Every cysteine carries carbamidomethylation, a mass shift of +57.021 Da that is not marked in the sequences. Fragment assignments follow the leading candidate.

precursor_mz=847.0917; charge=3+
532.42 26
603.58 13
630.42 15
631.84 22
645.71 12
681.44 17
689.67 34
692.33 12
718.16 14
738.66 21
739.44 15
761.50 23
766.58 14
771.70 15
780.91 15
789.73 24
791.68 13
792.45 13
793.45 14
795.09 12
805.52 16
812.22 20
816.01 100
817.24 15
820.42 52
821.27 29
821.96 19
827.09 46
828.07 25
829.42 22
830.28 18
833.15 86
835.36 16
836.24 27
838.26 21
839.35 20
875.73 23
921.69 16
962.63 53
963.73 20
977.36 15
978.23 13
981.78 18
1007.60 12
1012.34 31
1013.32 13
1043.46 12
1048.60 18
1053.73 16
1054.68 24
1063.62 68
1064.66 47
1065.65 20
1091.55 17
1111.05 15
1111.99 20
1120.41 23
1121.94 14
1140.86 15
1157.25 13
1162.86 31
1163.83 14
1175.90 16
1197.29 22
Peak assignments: 630.42: y5 | 761.50: y6 | 962.63: y8 | 1063.62: y9 | 1162.86: y10 | 792.45: b6 | 789.73: b13(2+) | 833.15: b14(2+) | 1140.86: b19(2+) | 689.67: b11(2+) or y17(3+) | 963.73: y8 isotope | 1064.66: y9 isotope | 1163.83: y10 isotope
Candidates:
1) EKSEFK(+43.01)LELDDVTSNMEQIIK 40%
2) EK(+43.01)SEFKLELDDVTSNMEQIIK 25%
3) (+43.01)-EKSEFKLELDDVTSNMEQIIK 15%
The site of the modification is ambiguous.

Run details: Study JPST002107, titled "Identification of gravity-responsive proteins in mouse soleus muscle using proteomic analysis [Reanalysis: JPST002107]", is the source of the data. Material from Mus musculus was analysed. Sample conditions: strain: C57BL/6J; material: soleus muscle; treatment: hindlimb unloading. The digestion used trypsin. Mass spectrometer used: LTQ Orbitrap Elite. Low-resolution MS/MS; allow 0.5 m/z on fragment masses.